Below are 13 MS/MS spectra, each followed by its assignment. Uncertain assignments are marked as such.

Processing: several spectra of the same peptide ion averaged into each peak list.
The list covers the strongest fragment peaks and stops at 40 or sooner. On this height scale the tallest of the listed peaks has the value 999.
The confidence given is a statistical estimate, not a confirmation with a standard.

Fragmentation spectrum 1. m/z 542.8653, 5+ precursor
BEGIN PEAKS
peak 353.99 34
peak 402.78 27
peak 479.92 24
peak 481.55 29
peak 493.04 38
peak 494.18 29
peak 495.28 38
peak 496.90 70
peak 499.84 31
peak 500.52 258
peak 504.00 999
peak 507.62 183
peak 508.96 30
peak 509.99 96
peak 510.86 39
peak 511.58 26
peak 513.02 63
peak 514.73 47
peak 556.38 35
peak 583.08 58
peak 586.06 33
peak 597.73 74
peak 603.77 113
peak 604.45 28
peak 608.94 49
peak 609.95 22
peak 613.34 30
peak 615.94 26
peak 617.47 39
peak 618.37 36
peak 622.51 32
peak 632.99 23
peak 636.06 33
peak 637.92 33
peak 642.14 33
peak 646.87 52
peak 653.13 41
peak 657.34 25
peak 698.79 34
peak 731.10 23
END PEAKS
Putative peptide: RKTRS[Phospho]LPDRT[Phospho]PFHTSLHQGTSK (prob. 10%); or RKT[Phospho]RS[Phospho]LPDRTPFHTSLHQGTSK (prob. 10%); or RKTRSLPDRT[Phospho]PFHTS[Phospho]LHQGTSK (prob. 10%); or RKT[Phospho]RSLPDRT[Phospho]PFHTSLHQGTSK (prob. 5%)
Annotation for the first candidate: 657.34 [y6]; 507.62 [y13^3]

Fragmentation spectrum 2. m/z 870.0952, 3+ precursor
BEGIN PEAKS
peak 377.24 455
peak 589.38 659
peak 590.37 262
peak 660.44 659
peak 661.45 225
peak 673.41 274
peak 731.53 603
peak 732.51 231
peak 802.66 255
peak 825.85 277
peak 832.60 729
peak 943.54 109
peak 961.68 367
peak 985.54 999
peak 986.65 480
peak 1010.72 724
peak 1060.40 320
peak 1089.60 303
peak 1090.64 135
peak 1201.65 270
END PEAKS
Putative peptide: FAEPNIAEISQGFDQETAAVIMAR (prob. 90%)
Annotation: 377.24 [y3]; 589.38 [y5]; 660.44 [y6]; 731.53 [y7]; 832.60 [y8]; 961.68 [y9]; 1089.60 [y10]; 985.54 [b9]; 1010.72 [b19^2]; 1060.40 [b20^2]; 943.54 [y9-H2O]; 590.37 [y5 isotope]; 661.45 [y6 isotope]; 732.51 [y7 isotope]; 986.65 [b9 isotope]; 1090.64 [y10 isotope]

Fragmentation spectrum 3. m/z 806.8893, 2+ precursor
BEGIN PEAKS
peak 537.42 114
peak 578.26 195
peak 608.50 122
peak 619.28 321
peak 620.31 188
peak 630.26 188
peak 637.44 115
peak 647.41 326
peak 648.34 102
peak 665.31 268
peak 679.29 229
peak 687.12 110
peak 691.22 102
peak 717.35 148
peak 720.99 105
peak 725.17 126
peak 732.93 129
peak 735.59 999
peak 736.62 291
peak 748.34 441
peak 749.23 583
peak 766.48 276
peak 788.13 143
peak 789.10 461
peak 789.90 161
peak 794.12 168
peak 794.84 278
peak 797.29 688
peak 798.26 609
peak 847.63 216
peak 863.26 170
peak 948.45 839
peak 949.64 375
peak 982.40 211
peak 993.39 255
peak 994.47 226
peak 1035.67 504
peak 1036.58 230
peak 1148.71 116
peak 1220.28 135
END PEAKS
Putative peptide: NYDQVNIFGSVSNR (prob. 90%)
Annotation: 619.28 [y6]; 766.48 [y7]; 993.39 [y9]; 717.35 [b6-NH3]

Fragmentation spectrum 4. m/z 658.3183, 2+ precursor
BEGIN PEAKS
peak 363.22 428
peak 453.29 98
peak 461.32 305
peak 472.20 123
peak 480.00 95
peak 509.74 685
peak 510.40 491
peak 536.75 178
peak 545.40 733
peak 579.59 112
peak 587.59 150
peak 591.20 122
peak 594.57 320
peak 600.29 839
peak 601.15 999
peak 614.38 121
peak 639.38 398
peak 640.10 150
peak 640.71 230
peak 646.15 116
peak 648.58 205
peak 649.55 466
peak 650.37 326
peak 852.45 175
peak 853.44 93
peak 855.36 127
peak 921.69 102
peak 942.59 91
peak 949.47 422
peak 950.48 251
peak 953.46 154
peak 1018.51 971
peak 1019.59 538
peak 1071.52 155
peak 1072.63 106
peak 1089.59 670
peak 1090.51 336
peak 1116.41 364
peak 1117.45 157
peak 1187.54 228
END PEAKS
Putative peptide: KAPS[Phospho]NVYISEK (prob. 99%)
Annotation: 363.22 [y3]; 639.38 [y5]; 852.45 [y7]; 510.40 [y8^2]; 1116.41 [y9]; 1187.54 [y10]; 594.57 [y10^2]; 953.46 [b8]; 461.32 [y8-H3PO4^2]; 1018.51 [y9-H3PO4]; 509.74 [y9-H3PO4^2]; 1089.59 [y10-H3PO4]; 545.40 [y10-H3PO4^2]; 855.36 [b8-H3PO4]; 942.59 [b9-H3PO4]; 1071.52 [b10-H3PO4]; 649.55 [parent-H2O^2]; 853.44 [y7 isotope]; 1072.63 [b10-H3PO4 isotope]; 1090.51 [y10-H3PO4 isotope]; 1117.45 [y9 isotope]

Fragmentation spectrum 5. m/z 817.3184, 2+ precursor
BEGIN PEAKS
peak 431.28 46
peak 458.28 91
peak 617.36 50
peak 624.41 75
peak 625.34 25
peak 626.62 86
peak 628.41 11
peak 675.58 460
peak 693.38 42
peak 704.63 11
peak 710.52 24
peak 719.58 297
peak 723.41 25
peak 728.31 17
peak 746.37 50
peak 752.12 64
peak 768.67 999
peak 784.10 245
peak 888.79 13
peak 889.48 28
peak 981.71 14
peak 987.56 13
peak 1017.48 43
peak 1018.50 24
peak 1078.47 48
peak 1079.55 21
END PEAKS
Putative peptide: ADPFADKS[Phospho]PS[Phospho]PGER (prob. 98%)
Annotation: 458.28 [y4]; 625.34 [y5]; 889.48 [y7]; 1017.48 [y8]; 431.28 [b4]; 617.36 [b6]; 624.41 [y6-H3PO4]; 626.62 [y11-H3PO4^2]; 675.58 [y12-H3PO4^2]; 1078.47 [b10-H3PO4]; 768.67 [parent-H3PO4^2]; 1018.50 [y8 isotope]; 1079.55 [b10-H3PO4 isotope]

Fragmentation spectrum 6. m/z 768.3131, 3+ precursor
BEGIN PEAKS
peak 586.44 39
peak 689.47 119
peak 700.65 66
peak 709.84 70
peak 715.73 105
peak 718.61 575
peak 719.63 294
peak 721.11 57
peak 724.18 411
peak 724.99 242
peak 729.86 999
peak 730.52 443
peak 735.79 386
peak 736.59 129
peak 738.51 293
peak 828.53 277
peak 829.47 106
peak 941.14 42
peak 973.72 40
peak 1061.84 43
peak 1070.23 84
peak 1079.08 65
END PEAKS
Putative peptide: REGYNS[Phospho]EDNDNTAGNYYLK (prob. 45%); or REGYNSEDNDNT[Phospho]AGNYYLK (prob. 35%); or REGY[Phospho]NSEDNDNTAGNYYLK (prob. 10%)
Annotation for the first candidate: 586.44 [y4]; 700.65 [y5]; 828.53 [y7]; 738.51 [b12^2]; 941.14 [b16^2]; 1079.08 [b18^2]; 973.72 [b17-H3PO4^2]; 1070.23 [b18-H2O^2]; 689.47 [b6-H3PO4 or b12-H3PO4^2]; 735.79 [parent-H3PO4^3]; 829.47 [y7 isotope]

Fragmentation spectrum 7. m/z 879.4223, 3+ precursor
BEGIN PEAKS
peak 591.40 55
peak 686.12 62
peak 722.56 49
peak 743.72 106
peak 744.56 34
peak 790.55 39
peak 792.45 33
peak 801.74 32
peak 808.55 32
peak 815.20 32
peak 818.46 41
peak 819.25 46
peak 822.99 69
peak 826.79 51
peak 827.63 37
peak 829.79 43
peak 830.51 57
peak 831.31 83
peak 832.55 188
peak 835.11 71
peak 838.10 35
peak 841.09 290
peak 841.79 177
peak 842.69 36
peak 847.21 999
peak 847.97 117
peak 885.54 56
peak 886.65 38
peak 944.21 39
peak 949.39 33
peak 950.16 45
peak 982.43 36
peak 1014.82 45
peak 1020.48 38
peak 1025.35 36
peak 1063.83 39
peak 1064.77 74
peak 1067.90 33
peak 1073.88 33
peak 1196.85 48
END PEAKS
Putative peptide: IGKLTS[Phospho]KDLDDELDKYMGSSNVK (prob. 45%); or IGKLT[Phospho]SKDLDDELDKYMGSSNVK (prob. 40%)
Annotation for the first candidate: 591.40 [y6]; 722.56 [y7]; 885.54 [y8]; 686.12 [y12^2]; 743.72 [y13^2]; 841.79 [y22^3]; 808.55 [b7]; 1196.85 [b22-H3PO4^2]; 847.21 [parent-H3PO4^3]; 886.65 [y8 isotope]

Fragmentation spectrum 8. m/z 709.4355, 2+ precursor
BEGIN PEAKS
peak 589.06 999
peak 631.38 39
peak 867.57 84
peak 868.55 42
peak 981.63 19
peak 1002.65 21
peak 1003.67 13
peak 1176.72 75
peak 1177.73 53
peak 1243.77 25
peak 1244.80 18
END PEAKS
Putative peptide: IKPVLHVNKVDR (prob. 90%)
Annotation: 631.38 [y5]; 867.57 [y7]; 1176.72 [y10]; 589.06 [y10^2]; 1243.77 [b11]; 868.55 [y7 isotope]; 1177.73 [y10 isotope]; 1244.80 [b11 isotope]

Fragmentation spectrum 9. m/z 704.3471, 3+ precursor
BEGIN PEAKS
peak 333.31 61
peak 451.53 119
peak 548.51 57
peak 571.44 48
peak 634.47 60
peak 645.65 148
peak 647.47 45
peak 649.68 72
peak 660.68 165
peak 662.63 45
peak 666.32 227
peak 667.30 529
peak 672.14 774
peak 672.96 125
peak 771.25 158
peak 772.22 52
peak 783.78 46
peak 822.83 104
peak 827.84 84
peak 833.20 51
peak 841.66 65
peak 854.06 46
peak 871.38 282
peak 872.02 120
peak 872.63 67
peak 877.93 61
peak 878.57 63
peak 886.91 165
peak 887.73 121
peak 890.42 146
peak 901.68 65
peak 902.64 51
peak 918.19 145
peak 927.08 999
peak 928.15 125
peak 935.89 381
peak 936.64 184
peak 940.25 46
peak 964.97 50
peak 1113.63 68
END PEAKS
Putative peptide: IKESINESQT[Phospho]PEKVDVSK (prob. 75%); or IKESINES[Phospho]QTPEKVDVSK (prob. 20%)
Annotation for the first candidate: 333.31 [y3]; 771.25 [y13^2]; 827.84 [y14^2]; 871.38 [y15^2]; 935.89 [y16^2]; 571.44 [b5]; 886.91 [y16-H3PO4^2]; 783.78 [b14-H3PO4^2]; 451.53 [b8^2 or y8^2]; 645.65 [b11-H2O^2 or b11-NH3^2]; 672.14 [parent-H3PO4^3]

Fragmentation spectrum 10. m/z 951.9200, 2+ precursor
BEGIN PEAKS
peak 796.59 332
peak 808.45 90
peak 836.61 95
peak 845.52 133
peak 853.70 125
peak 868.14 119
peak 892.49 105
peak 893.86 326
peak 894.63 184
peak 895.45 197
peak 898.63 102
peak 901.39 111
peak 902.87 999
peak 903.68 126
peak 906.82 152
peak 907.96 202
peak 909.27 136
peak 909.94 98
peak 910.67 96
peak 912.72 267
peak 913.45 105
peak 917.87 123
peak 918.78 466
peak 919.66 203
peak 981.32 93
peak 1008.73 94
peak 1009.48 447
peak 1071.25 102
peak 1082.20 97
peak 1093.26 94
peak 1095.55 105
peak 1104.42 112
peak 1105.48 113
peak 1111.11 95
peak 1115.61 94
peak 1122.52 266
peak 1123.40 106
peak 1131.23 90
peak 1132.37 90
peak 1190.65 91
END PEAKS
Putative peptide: NVSLSS[Phospho]IINSSQDDESK (prob. 35%); or NVSLS[Phospho]SIINSSQDDESK (prob. 30%); or NVS[Phospho]LSSIINSSQDDESK (prob. 25%)
Annotation for the first candidate: 808.45 [y7]; 895.45 [y8]; 1009.48 [y9]; 1122.52 [y10]; 845.52 [y15^2]; 1095.55 [b10]; 1105.48 [y10-NH3]; 796.59 [b8-H3PO4 or y15-H3PO4^2]; 902.87 [parent-H3PO4^2]; 1123.40 [y10 isotope]

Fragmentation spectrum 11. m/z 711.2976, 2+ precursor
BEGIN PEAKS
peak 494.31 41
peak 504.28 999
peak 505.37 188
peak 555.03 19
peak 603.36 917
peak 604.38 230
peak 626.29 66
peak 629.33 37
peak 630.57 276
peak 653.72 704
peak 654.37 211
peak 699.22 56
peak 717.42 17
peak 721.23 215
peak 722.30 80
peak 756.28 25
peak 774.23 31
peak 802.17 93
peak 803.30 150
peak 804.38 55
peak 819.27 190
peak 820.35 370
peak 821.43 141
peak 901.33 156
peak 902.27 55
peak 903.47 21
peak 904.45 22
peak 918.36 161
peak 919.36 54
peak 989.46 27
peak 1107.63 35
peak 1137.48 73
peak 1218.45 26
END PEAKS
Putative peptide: M[Oxidation]S[Phospho]YNNIVTNNR (prob. 90%)
Annotation: 504.28 [y4]; 603.36 [y5]; 1107.63 [y9]; 819.27 [b6]; 918.36 [b7]; 494.31 [b4-H3PO4]; 721.23 [b6-H3PO4]; 802.17 [b6-NH3]; 820.35 [b7-H3PO4]; 901.33 [b7-NH3]; 505.37 [y4 isotope]; 604.38 [y5 isotope]; 722.30 [b6-H3PO4 isotope]; 821.43 [b7-H3PO4 isotope]; 902.27 [b7-NH3 isotope]; 919.36 [b7 isotope]

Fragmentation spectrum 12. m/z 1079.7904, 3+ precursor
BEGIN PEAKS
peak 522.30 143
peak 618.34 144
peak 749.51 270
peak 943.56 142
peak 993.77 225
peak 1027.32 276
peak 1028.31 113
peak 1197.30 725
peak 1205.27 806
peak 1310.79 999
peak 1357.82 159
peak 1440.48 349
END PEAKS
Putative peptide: IFDNQLNDNDNDDDDGEKS[Phospho]MLNLDFLK (prob. 90%)
Annotation: 522.30 [y4]; 749.51 [y6]; 993.77 [y8]; 1197.30 [y20^2]; 1310.79 [y22^2]; 618.34 [b5]; 1205.27 [y21-H3PO4^2]; 943.56 [b8-NH3]; 1440.48 [y25-H3PO4^2 or b25-H3PO4^2]

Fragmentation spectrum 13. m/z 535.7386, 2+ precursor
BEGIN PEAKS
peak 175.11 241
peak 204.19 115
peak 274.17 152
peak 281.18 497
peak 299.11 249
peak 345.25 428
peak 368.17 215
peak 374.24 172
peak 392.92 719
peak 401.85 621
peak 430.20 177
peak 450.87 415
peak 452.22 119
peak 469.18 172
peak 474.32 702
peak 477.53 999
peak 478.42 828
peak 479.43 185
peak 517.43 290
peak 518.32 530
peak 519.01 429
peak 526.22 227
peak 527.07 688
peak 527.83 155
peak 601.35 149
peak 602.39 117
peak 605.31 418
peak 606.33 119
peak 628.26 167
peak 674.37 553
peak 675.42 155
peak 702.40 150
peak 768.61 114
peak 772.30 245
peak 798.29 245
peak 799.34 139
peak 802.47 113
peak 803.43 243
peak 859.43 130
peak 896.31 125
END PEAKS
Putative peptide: LGQS[Phospho]MEAVR (prob. 99%)
Annotation: 175.11 [y1]; 274.17 [y2]; 345.25 [y3]; 474.32 [y4]; 605.31 [y5]; 772.30 [y6]; 450.87 [y7^2]; 299.11 [b3]; 896.31 [b8]; 674.37 [y6-H3PO4]; 802.47 [y7-H3PO4]; 401.85 [y7-H3PO4^2]; 859.43 [y8-H3PO4]; 430.20 [y8-H3PO4^2]; 281.18 [b3-H2O]; 368.17 [b4-H3PO4]; 628.26 [b6-H3PO4]; 798.29 [b8-H3PO4]; 527.07 [parent-H2O^2]; 606.33 [y5 isotope]; 675.42 [y6-H3PO4 isotope]; 799.34 [b8-H3PO4 isotope]

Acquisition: The sample material stems from Plasmodium falciparum. Fragmentation method: CID. Fragment masses are of low resolution, good to about 0.5 m/z.